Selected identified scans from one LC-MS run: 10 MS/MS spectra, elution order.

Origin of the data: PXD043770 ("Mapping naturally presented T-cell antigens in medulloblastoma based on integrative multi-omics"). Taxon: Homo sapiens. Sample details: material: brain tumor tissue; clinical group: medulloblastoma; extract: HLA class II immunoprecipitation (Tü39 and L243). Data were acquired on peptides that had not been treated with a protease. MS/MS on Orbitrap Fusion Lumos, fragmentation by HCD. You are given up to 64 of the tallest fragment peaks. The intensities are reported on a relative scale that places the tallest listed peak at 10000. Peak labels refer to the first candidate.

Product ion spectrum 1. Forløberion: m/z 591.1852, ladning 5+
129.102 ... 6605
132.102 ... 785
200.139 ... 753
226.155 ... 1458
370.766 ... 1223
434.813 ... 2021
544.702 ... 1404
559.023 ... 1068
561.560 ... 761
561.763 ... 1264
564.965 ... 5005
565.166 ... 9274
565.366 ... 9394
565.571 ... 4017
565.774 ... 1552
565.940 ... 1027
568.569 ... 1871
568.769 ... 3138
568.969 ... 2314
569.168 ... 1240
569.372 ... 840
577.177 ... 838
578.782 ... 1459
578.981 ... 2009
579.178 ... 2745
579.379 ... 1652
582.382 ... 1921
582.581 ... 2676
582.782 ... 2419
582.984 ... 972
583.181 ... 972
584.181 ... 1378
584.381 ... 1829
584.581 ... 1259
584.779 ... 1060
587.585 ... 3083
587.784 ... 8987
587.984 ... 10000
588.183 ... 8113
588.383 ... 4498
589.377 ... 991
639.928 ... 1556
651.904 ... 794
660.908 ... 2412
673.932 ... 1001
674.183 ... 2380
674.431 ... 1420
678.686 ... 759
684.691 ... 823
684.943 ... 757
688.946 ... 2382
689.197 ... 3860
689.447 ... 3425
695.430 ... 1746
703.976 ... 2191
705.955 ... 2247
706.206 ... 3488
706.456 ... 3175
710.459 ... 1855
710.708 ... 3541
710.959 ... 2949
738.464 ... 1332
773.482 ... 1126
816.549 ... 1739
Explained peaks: [(132.10, "y1"), (639.93, "y10++"), (703.98, "y11++"), (816.55, "y13++"), (544.70, "y13+++"), (695.43, "y17+++"), (200.14, "b2"), (370.77, "b6++"), (434.81, "b7++"), (660.91, "b11++"), (773.48, "b13++"), (651.90, "b11-H2O++"), (587.59, "precursor-H2O^5"), (587.78, "precursor-NH3^5"), (587.98, "precursor-NH3^5 iso1"), (588.18, "precursor-NH3^5 iso2"), (588.38, "precursor-NH3^5 iso3")]
Sequence: AKKRKKKSYTTPKKNKHKRKKVKL
P(correct): 90%
Other candidates: none found
Modified residues: none | Bonds covered: 7 of 23 | Precursor neutral mass: 2950.890 Da

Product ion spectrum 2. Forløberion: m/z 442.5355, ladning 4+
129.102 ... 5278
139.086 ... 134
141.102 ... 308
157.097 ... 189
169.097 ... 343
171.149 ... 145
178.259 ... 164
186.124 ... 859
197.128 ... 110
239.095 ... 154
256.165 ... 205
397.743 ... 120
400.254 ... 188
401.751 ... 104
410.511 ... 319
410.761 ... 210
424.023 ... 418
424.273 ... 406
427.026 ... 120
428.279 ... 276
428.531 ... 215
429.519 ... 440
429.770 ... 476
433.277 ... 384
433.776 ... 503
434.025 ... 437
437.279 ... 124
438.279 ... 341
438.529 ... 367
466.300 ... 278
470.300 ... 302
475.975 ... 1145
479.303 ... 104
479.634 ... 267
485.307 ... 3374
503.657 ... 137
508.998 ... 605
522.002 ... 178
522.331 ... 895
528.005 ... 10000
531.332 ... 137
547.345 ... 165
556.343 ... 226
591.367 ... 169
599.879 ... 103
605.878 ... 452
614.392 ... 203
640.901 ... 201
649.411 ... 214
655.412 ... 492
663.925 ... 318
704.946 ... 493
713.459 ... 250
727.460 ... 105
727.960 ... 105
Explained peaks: [(614.39, "y10++"), (663.93, "y11++"), (713.46, "y12++"), (475.98, "y12+++"), (509.00, "y13+++"), (528.01, "y14+++"), (428.28, "y15++++"), (186.12, "b2"), (129.10, "y1-H2O"), (556.34, "y9-NH3++"), (605.88, "y10-NH3++"), (655.41, "y11-NH3++"), (704.95, "y12-NH3++"), (169.10, "b2-NH3"), (438.28, "precursor-NH3++++"), (157.10, "int GV"), (256.17, "int GVV"), (428.53, "y15++++ iso1"), (438.53, "precursor-NH3++++ iso1")]
Sequence: GKGVVVVIKRRSGQRK
P(correct): 90%
Other candidates: none found
Modified residues: none | Bonds covered: 6 of 15 | Precursor neutral mass: 1766.113 Da

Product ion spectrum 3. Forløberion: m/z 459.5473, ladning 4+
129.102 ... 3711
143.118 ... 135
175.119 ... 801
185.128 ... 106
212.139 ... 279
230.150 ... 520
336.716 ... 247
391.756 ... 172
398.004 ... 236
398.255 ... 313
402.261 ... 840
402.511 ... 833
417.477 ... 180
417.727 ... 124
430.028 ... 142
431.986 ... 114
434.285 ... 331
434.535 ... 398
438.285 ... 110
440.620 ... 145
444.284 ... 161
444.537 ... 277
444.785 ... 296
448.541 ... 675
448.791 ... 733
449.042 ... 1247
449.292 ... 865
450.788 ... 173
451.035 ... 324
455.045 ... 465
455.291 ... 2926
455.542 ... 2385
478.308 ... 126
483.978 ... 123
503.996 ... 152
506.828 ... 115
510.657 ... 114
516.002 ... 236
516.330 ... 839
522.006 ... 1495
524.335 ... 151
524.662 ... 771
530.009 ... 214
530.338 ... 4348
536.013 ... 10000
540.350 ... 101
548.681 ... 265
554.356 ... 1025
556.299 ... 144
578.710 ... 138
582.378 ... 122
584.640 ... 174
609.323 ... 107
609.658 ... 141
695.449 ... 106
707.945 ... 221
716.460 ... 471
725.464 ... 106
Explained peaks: [(175.12, "y1"), (516.33, "y5"), (336.72, "y6++"), (506.83, "y9++"), (536.01, "y14+++"), (402.26, "y14++++"), (578.71, "y15+++"), (434.29, "y15++++"), (230.15, "b2"), (582.38, "b10++"), (440.62, "b11+++"), (554.36, "b15+++"), (212.14, "b2-H2O"), (455.05, "precursor-H2O++++"), (455.29, "precursor-NH3++++"), (185.13, "int AI"), (438.29, "int PAIR"), (402.51, "y14++++ iso1"), (434.54, "y15++++ iso1"), (455.54, "precursor-NH3++++ iso1")]
Sequence: TKPAIRRLARRGGVKR
P(correct): 90%
Other candidates: none found
Modified residues: none | Bonds covered: 6 of 15 | Precursor neutral mass: 1834.160 Da

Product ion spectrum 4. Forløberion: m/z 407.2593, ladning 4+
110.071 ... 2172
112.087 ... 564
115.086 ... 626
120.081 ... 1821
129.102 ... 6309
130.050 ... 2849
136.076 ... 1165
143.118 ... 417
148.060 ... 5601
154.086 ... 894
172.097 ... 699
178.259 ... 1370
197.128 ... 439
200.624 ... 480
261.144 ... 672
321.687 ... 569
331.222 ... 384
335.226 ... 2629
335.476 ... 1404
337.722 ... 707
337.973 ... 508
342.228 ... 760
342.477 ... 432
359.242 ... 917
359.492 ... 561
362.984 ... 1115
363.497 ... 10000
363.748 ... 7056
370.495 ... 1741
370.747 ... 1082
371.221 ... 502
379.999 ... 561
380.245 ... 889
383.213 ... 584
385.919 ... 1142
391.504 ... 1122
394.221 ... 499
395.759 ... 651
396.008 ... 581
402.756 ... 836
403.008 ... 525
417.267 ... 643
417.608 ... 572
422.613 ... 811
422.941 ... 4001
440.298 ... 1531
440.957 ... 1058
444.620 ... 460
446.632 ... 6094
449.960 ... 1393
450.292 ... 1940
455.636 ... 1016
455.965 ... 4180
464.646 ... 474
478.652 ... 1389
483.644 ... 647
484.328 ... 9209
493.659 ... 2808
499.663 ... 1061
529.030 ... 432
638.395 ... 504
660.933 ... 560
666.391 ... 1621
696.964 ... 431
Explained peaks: [(148.06, "y1"), (261.14, "y2"), (200.62, "b3++"), (321.69, "b5++"), (371.22, "b6++"), (380.25, "b9+++"), (422.94, "b10+++"), (455.97, "b11+++"), (493.66, "b12+++"), (130.05, "y1-H2O"), (383.21, "b3-NH3"), (402.76, "precursor-H2O++++"), (112.09, "imm(R-NH3)"), (403.01, "precursor-H2O++++ iso1")]
Sequence: RSRIEVLKRKVIE
P(correct): 99%
Other candidates: none found
Modified residues: none | Bonds covered: 7 of 12 | Precursor neutral mass: 1625.008 Da

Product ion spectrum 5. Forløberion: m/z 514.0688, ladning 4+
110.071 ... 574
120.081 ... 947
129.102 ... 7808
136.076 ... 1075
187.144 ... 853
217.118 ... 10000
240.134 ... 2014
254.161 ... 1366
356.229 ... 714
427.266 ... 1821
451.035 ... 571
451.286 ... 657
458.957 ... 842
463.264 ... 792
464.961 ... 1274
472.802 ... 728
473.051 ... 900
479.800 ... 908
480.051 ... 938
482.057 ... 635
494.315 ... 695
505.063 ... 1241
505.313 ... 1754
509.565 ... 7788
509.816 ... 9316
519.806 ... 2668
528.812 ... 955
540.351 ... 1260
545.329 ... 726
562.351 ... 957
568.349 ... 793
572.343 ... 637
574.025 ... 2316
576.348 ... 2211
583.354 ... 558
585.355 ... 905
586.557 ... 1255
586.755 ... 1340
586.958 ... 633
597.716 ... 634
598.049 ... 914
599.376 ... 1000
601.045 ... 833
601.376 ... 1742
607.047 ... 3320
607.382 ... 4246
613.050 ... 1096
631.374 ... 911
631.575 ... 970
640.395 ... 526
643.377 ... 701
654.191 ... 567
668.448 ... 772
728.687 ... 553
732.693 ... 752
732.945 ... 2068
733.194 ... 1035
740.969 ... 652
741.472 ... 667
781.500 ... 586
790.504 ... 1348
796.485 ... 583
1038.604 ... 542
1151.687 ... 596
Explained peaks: [(217.12, "y2"), (572.34, "y5"), (643.38, "y6"), (599.38, "y16+++"), (528.81, "b9++"), (585.36, "b10++"), (613.05, "b16+++"), (240.13, "b2-H2O"), (463.26, "b8-H2O++"), (1038.60, "b9-H2O"), (519.81, "b9-H2O++"), (1151.69, "b10-H2O"), (576.35, "b10-H2O++"), (640.40, "b11-H2O++"), (732.95, "b13-NH3++"), (796.49, "b14-H2O++"), (509.57, "precursor-H2O++++"), (509.82, "precursor-NH3++++"), (356.23, "int QKV"), (427.27, "int AQKV")]
Sequence: EKKSRLSNLIKLAQKVPT
P(correct): 90%
Other candidates: none found
Modified residues: none | Bonds covered: 6 of 17 | Precursor neutral mass: 2052.246 Da

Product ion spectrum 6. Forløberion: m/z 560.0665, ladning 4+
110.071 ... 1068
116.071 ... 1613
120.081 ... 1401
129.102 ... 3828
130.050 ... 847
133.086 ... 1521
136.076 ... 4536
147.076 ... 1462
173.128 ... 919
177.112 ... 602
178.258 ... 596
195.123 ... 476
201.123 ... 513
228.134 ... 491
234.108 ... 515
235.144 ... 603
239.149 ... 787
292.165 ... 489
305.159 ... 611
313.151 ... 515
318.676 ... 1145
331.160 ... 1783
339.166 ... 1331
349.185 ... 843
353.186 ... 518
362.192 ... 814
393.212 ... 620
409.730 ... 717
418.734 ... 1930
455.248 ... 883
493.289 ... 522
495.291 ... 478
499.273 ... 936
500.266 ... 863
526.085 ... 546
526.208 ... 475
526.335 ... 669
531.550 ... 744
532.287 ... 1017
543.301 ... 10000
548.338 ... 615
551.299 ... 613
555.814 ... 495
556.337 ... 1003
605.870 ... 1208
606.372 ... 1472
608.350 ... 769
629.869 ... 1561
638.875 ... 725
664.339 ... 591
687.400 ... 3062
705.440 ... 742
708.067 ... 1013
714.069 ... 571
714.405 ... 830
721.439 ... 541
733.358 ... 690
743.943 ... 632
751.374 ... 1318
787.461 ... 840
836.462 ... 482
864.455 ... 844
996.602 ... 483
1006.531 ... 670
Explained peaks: [(116.07, "y1"), (608.35, "y5"), (721.44, "y6"), (556.34, "y9++"), (605.87, "y10++"), (687.40, "y11++"), (743.94, "y12++"), (787.46, "y13++"), (664.34, "b5"), (751.37, "b6"), (864.46, "b7"), (708.07, "b17+++"), (733.36, "b6-H2O"), (836.46, "a7"), (555.81, "precursor-NH3++++"), (493.29, "int KQVH"), (110.07, "imm(H)"), (136.08, "imm(Y)"), (606.37, "y10++ iso1")]
Sequence: RKESYSIYVYKVLKQVHP
P(correct): 90%
Other candidates: none found
Modified residues: none | Bonds covered: 8 of 17 | Precursor neutral mass: 2236.237 Da

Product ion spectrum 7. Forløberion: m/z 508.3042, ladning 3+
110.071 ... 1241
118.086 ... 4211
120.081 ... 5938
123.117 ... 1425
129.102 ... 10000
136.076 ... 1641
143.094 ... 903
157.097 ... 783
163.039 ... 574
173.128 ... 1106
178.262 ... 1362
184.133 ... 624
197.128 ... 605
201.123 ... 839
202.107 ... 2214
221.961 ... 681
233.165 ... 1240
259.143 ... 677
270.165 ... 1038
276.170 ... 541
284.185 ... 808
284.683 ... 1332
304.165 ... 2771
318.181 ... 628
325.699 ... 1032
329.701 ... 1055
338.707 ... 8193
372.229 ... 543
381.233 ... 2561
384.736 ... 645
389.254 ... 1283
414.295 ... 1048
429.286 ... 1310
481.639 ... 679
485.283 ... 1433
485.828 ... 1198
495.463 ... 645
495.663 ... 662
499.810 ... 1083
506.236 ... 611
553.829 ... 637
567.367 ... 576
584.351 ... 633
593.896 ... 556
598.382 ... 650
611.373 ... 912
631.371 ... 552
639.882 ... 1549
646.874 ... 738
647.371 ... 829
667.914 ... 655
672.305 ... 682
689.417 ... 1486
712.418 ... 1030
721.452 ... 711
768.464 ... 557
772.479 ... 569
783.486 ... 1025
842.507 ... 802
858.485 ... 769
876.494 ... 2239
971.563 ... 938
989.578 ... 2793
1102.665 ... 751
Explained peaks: [(118.09, "y1"), (553.83, "y10++"), (712.42, "y13++"), (157.10, "b2"), (304.17, "b3"), (646.87, "b12++"), (129.10, "a2"), (276.17, "a3"), (318.18, "int GFI"), (389.25, "int IFK"), (120.08, "imm(F)"), (647.37, "b12++ iso1")]
Sequence: VGFIFKNGKITSIV
P(correct): 90%
Other candidates: none found
Modified residues: none | Bonds covered: 6 of 13 | Precursor neutral mass: 1521.891 Da

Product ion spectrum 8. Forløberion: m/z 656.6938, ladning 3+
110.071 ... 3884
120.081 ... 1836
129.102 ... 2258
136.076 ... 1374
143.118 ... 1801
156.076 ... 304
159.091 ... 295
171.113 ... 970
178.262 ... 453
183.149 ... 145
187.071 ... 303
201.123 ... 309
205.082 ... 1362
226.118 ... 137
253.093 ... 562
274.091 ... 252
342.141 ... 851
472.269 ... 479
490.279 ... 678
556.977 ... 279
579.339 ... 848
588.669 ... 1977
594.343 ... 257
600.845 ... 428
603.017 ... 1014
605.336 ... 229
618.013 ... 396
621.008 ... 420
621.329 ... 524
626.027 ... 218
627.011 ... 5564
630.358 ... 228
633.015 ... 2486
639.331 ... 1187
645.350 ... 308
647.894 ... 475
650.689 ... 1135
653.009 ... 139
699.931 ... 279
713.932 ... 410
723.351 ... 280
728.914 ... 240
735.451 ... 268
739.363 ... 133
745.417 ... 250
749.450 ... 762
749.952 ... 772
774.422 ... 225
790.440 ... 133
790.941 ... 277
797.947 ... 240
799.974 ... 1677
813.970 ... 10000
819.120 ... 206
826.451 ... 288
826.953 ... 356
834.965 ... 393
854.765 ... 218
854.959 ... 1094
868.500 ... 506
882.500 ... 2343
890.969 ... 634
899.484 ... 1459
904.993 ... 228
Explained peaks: [(205.08, "y2"), (342.14, "y3"), (834.97, "y14++"), (556.98, "y14+++"), (899.48, "y15++"), (633.02, "y16+++"), (171.11, "b2"), (600.85, "b10++"), (713.93, "b12++"), (749.45, "b13++"), (813.97, "b14++"), (882.50, "b15++"), (187.07, "y2-H2O"), (826.45, "y14-NH3++"), (890.97, "y15-NH3++"), (143.12, "a2"), (650.69, "precursor-H2O+++"), (253.09, "int HD"), (110.07, "imm(H)"), (136.08, "imm(Y)"), (749.95, "b13++ iso1"), (826.95, "y14-NH3++ iso1")]
Sequence: AVEYIRALQRLLAEHDA
P(correct): 90%
Other candidates: none found
Modified residues: none | Bonds covered: 8 of 16 | Precursor neutral mass: 1967.060 Da

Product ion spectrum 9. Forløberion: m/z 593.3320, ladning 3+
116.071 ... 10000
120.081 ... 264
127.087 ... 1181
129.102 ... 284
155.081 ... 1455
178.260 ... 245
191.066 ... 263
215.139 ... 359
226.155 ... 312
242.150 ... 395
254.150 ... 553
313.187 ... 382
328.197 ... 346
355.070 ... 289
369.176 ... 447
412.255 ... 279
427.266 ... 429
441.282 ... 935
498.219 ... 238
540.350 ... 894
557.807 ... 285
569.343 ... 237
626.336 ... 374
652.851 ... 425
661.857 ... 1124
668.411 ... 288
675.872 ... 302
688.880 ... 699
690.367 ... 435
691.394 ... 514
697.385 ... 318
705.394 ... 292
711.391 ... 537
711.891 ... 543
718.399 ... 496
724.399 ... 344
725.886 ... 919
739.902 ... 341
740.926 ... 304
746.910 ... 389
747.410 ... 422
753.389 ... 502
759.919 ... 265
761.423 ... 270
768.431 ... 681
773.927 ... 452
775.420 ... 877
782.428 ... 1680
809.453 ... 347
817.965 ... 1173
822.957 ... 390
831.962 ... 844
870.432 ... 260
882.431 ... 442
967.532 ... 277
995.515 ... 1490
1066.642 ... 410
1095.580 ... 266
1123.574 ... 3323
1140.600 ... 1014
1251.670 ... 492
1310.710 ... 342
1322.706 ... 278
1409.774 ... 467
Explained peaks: [(116.07, "y1"), (215.14, "y2"), (155.08, "b2"), (254.15, "b3"), (369.18, "b4"), (498.22, "b5"), (753.39, "b7"), (882.43, "b8"), (995.52, "b9"), (1123.57, "b10"), (1251.67, "b11"), (626.34, "b11++"), (1322.71, "b12"), (661.86, "b12++"), (718.40, "b13++"), (746.91, "b14++"), (782.43, "b15++"), (831.96, "b16++"), (652.85, "b12-H2O++"), (822.96, "b16-H2O++"), (127.09, "a2"), (226.16, "a3"), (1095.58, "a10"), (242.15, "int LQ"), (313.19, "int AIGA"), (328.20, "int QKA"), (441.28, "int LQKA"), (747.41, "b14++ iso1")]
Sequence: GPVDEVRELQKAIGAVP
P(correct): 99%
Other candidates: none found
Modified residues: none | Bonds covered: 14 of 16 | Precursor neutral mass: 1776.974 Da

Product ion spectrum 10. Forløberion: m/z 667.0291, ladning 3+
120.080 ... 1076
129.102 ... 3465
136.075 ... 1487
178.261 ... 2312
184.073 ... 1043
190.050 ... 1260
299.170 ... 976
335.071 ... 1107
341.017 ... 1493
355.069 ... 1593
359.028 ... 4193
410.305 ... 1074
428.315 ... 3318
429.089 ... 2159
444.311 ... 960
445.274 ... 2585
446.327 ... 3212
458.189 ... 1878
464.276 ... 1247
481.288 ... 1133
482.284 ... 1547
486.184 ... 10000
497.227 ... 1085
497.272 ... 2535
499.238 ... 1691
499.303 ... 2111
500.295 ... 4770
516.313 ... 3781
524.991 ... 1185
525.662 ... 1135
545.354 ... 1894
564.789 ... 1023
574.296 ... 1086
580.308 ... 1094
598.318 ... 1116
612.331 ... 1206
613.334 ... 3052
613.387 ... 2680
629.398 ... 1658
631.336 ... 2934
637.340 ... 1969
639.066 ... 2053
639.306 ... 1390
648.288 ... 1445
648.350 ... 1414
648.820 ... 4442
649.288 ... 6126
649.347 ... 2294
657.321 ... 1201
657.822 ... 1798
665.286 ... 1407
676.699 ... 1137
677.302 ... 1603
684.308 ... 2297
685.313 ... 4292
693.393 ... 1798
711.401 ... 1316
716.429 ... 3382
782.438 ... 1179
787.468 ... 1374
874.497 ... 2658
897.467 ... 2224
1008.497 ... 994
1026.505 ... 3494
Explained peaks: [(445.27, "y4"), (516.31, "y5"), (629.40, "y6"), (716.43, "y7"), (787.47, "y8"), (874.50, "y9"), (497.27, "b5"), (598.32, "b6"), (711.40, "b7"), (782.44, "b8"), (897.47, "b9"), (1026.51, "b10"), (299.17, "y3-H2O"), (580.31, "b6-H2O"), (693.39, "b7-H2O"), (1008.50, "b10-H2O")]
Sequence: SPQLATLADEVSASLAKQGL
P(correct): 99%
Other candidates: none found
Modified residues: none | Bonds covered: 12 of 19 | Precursor neutral mass: 1998.065 Da